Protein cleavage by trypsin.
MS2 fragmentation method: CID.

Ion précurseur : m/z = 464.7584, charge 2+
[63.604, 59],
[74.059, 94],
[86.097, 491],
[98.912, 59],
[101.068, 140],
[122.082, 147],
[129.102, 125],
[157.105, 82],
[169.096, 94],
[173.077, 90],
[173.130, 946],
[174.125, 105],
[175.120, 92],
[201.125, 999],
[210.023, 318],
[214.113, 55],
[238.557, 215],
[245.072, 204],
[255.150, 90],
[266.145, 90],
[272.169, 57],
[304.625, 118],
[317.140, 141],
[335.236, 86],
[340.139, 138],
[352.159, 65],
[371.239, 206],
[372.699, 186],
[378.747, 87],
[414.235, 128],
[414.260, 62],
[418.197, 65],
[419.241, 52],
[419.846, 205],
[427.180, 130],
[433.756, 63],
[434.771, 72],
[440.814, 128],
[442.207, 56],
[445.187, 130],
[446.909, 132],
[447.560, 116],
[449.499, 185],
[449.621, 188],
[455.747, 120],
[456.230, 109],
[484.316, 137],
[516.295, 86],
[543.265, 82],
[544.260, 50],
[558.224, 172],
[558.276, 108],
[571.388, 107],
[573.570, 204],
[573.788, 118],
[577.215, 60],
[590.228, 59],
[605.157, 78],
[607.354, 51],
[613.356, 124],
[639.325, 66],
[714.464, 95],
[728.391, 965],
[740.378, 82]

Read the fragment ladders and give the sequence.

The 2+ precursor at m/z 464.7584 corresponds to a neutral mass of 927.502 Da.

Reading the y ions from the C-terminus, with water plus a proton (19.018) as the start:
y1 175.120: +156.102 = R
y2 272.169: +97.049 = P
y3 371.239: +99.070 = V
y4 484.316: +113.077 = L/I
y5 613.356: +129.040 = E
y6 728.391: +115.035 = D
Whole peptide (MH+) minus the last y ion: 200.12 = a gap consistent with L/I + S, or T + V

b series, N-terminal residue first, counted from a proton (1.007):
b2 201.125: +200.118 = a gap consistent with L/I + S, or T + V
b4 445.187: +244.062 = a gap consistent with D + E
b5 558.276: +113.089 = L/I
Beyond the last b ion, up to the whole peptide (MH+, less water): 352.22 = residues not identified by this step

Partial sequence: <200.118>DELVPR. I and L are not distinguished.

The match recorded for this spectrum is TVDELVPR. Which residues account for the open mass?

Gap 200.118 -> TV (200.116)
The whole peptide comes to 927.503 Da, against 927.502 measured.

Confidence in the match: 0.99
Ion assignments:
74.059 → a1
86.097 → immonium L/I
173.130 → a2
175.120 → y1
201.125 → b2
255.150 → y2-NH3
272.169 → y2
371.239 → y3
414.235 → y7++
427.180 → b4-H2O
445.187 → b4
455.747 → parent-H2O++
484.316 → y4
558.276 → b5
613.356 → y5
639.325 → b6-H2O
728.391 → y6